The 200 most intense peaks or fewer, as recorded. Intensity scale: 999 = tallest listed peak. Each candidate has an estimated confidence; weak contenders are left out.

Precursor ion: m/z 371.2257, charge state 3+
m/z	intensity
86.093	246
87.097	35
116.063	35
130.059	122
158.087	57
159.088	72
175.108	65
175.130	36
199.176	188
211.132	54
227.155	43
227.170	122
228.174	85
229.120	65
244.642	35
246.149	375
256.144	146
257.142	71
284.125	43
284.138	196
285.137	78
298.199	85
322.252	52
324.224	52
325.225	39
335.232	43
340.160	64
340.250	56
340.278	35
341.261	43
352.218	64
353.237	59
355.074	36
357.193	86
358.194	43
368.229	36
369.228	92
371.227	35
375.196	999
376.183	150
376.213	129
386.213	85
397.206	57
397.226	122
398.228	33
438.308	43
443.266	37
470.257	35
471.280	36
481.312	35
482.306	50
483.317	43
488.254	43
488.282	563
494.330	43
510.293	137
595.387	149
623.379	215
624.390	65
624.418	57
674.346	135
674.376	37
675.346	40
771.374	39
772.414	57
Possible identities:
1. LLLPWLEAR with an M+1 precursor (tentative, 50%)
Measured neutral mass: 1110.655 Da (M+1 peak)
Fragment assignments: 86.09: immonium L/I, 87.10: immonium L/I 13C, 159.09: immonium W, 199.18: a2+, 227.17: b2+, 244.64: y4++, 246.15: y2+, 322.25: b3-H2O+, 324.22: int(LLP), 357.19: y3-H2O+, 358.19: y3-H2O+ 13C, 375.20: y3+, 386.21: y6++, 488.28: y4+, 623.38: b5+, 674.35: y5+, 675.35: y5+ 13C

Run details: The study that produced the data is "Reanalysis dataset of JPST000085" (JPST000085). The sample analysed here came from Homo sapiens. Sample details: strain: 585A1 induced pluripotent stem cell line; material: cells. Proteins were digested with trypsin. Instrument: TripleTOF 5600.